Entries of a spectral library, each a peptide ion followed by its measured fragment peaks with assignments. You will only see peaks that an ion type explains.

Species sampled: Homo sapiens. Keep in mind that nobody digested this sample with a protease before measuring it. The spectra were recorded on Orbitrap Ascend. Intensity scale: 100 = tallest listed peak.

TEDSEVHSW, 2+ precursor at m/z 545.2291
[110.071:13] Imm-H,
[159.092:22] Imm-W,
[203.103:64] a2+,
[205.097:46] y1+,
[231.097:38] b2+,
[429.188:35] y3+,
[528.262:13] y4+,
[744.333:15] y6+,
[841.351:12] y7-H2O+,
[859.358:100] y7+
Certainty: very strong